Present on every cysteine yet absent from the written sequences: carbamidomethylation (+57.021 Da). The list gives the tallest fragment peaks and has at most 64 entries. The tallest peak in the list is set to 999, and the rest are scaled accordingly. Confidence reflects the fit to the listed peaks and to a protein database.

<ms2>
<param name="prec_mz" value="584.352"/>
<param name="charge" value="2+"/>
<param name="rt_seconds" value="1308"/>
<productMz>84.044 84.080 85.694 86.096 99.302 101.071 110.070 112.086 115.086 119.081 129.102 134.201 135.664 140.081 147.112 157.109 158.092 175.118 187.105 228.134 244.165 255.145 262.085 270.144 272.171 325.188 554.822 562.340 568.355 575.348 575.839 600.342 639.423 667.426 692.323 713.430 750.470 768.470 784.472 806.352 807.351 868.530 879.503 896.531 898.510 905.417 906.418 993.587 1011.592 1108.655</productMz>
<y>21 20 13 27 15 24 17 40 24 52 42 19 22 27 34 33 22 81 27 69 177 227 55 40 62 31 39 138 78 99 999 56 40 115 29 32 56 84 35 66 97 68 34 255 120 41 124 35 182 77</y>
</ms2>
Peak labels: y1 +R = 175.12, y2 +P = 272.17, y5 +VTQ = 600.34, y6 +I = 713.43, y7 +A = 784.47, y8 +N = 898.51, y9 +L = 1011.59, b5 = 568.36, b6 +V = 667.43, b7 +T = 768.47, b8 +Q = 896.53, b9 +P = 993.59, y1-H2O = 157.11, y1-NH3 = 158.09, y2-NH3 = 255.15, b7-H2O = 750.47, b8-NH3 = 879.50, a8 = 868.53, precursor-H2O(2+) = 575.35, precursor-NH3(2+) = 575.84, LN internal = 228.13, immonium Q-NH3 = 84.04, immonium L/I = 86.10, immonium Q = 101.07, immonium R-NH3 = 112.09
Proposed peptide: RLNAIVTQPR
Conf.: very strong, 99%
Mods: none
Elemental formula: C50H90N18O14
Monoisotopic mass: 1166.6884 Da
Bond coverage: 9 of 9
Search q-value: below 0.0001
Protein match: Helicase associated domain (Ha2) protein (TGME49_318440, A0A125YMN8)
Position in protein: 343-352
Organism: Toxoplasma gondii
Residues whose order the peaks leave open: none

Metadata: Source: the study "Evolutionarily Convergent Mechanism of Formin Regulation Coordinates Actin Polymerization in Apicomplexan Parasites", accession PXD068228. Derived from Toxoplasma gondii ME49. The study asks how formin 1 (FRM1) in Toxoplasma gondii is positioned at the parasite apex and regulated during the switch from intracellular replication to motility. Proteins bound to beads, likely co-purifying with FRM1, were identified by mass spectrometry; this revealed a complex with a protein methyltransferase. Recorded for this sample: strain: ME49; extract: in-gel tryptic digest. Digestion protease: trypsin. Instrument | Orbitrap Eclipse.